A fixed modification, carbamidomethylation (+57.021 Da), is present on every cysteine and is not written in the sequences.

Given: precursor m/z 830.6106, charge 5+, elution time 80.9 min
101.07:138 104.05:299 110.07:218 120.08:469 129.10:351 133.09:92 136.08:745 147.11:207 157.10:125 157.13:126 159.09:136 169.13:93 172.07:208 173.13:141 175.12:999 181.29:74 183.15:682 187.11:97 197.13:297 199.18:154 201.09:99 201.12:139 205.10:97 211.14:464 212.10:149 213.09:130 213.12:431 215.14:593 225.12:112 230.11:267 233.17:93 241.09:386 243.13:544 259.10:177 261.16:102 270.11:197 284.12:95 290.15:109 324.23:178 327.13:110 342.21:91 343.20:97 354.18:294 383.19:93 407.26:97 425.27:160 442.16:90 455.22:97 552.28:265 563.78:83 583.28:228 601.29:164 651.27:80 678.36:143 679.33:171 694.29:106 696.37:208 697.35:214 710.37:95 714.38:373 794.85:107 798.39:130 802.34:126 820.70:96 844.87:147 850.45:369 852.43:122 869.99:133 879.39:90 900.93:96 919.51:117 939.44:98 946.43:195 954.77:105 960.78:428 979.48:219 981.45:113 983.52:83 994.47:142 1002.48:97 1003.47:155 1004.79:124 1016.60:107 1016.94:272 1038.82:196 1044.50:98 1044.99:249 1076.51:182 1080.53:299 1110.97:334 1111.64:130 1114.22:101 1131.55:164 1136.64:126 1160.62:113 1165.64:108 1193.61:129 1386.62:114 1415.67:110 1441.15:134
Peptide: NGSITQIPILTMPNDDITHPIPDLTGYITEGQIYVDR with a calcium ion in place of two protons (+37.947 Da) (unlocalised)
Confidence: uncertain, 40%
Matched peaks:
101.07 → immonium Q
104.05 → immonium M
110.07 → immonium H
136.08 → immonium Y
172.07 → b2
175.12 → y1
241.09 → b3-H2O
259.10 → b3
290.15 → y2
324.23 → int(IPI)
327.13 → int(PND)
343.20 → int(ITQ)
354.18 → b4-H2O
442.16 → int(PNDD)
455.22 → b5-H2O
552.28 → y4
583.28 → b6-H2O
601.29 → b6
696.37 → b7-H2O
697.35 → b7-NH3
714.38 → b7
850.45 → y7
939.44 → y16^2
960.78 → y25^3
979.48 → y8
1044.50 → y18^2
1080.53 → y9
1193.61 → y10

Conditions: The sample was digested using trypsin. MS instrument: Q Exactive Plus | fragmentation: HCD.